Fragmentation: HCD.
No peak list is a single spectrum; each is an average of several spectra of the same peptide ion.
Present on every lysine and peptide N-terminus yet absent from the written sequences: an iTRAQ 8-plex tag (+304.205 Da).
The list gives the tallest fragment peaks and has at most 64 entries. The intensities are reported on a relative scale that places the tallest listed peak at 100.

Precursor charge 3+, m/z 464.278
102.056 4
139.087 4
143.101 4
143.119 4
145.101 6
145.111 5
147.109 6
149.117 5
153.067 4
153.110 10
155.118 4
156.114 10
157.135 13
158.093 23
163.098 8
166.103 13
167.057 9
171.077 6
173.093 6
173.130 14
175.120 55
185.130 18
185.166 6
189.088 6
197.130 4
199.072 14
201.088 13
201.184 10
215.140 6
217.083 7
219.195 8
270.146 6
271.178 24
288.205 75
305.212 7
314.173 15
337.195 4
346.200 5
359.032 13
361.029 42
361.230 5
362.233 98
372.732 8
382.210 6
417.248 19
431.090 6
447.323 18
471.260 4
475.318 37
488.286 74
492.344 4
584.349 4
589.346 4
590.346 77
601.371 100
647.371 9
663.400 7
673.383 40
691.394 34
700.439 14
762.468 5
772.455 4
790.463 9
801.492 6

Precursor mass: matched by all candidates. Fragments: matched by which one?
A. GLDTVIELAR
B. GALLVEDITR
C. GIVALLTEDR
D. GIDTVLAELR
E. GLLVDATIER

Option D, GIDTVLAELR.

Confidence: 99%
Peak annotations:
- 102.056: immonium E
- 157.135: LA-CO internal
- 158.093: y1-NH3
- 173.093: AE-CO internal
- 175.120: y1
- 185.130: LA internal
- 189.088: DT-CO internal
- 199.072: DT-H2O internal
- 201.088: AE internal
- 217.083: DT internal
- 271.178: y2-NH3
- 288.205: y2
- 305.212: tag ion
- 314.173: LAE internal
- 362.233: b1
- 417.248: y3
- 447.323: a2
- 471.260: y4-NH3
- 475.318: b2
- 488.286: y4
- 584.349: y5-NH3
- 590.346: b3
- 601.371: y5
- 663.400: a4
- 673.383: b4-H2O
- 691.394: b4
- 700.439: y6
- 762.468: a5
- 772.455: b5-H2O
- 790.463: b5
- 801.492: y7